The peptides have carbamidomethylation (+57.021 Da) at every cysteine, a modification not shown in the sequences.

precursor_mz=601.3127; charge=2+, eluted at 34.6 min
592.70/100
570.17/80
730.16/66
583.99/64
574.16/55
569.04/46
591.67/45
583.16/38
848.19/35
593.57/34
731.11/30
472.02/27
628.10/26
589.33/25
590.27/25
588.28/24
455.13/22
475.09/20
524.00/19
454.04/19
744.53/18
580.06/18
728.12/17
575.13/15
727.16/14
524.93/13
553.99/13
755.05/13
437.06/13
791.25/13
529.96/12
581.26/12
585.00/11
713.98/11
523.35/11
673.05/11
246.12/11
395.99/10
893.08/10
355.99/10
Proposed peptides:
  GVDSIGVVQDGR	90%
Modified residues: none | Chemical formula: C49H84N16O19 | Theoretical neutral mass: 1200.6099 Da | Precursor error: +0.8 ppm | Intensity explained: 28% | Cleavages seen: 5 of 11 | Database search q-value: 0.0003 | Precursor neutral mass: 1200.611 Da | Order not fixed by the main ion series: G1-V2, D3-I5, Q9-R12
Peak labels: 475.09 (y4), 574.16 (y5), 673.05 (y6), 730.16 (y7), 523.35 (y10++), 472.02 (b5), 628.10 (b7), 727.16 (b8), 454.04 (b5-H2O), 575.13 (y5 isotope), 731.11 (y7 isotope)

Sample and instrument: Protein cleavage by trypsin. Fragmentation was carried out by CID. Fragment m/z values are accurate only to about 0.5.